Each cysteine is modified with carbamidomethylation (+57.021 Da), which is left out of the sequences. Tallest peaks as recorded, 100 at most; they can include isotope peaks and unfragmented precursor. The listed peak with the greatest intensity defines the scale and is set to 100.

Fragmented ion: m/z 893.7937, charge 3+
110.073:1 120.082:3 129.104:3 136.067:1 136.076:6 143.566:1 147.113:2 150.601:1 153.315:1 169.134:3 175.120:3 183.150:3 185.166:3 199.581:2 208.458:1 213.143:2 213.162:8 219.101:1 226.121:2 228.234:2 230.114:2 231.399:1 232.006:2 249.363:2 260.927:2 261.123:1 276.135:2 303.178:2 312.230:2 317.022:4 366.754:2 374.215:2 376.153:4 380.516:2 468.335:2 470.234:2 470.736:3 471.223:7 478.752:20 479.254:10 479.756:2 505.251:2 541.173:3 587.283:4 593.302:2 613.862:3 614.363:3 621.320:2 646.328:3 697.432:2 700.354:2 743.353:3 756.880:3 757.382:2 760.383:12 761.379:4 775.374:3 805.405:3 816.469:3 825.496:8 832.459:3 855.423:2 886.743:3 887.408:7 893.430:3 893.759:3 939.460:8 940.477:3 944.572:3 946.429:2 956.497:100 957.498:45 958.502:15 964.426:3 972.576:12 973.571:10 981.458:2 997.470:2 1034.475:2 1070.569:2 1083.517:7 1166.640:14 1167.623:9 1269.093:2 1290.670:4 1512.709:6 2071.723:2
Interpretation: [+42.0106]-RVLVTQQFPCQNPLPVNSGQAQR, probability 90%
Modified residues: acetylation on the N-terminus
Monoisotopic mass: 2678.3711 Da
Mass error: -4.4 ppm
Intensity explained: 56%
Backbone bonds with an ion: 8 of 22
Protein: Aurora kinase A (AURKA, O14965)
Residues: 24-46
Organism: Homo sapiens
Neutral mass: 2678.359 Da
Labelled peaks:
956.50 → y9
957.50 → y9 isotope
478.75 → y9 2+
958.50 → y9 2nd isotope
1166.64 → y11
760.38 → y7
479.25 → y9 2+ isotope
213.16 → int VL
939.46 → y9-NH3
646.33 → y6
185.17 → int VL-CO
175.12 → y1
743.35 → y7-NH3
120.08 → F immonium
374.22 → y3
479.76 → y9 2+ 2nd isotope
470.23 → y9-NH3 2+
700.35 → b11 2+
312.23 → int VLV
230.11 → int TQ
276.14 → int QF
303.18 → y2

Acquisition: Sample species: Homo sapiens. The protease used was trypsin. MS2 fragmentation method: HCD.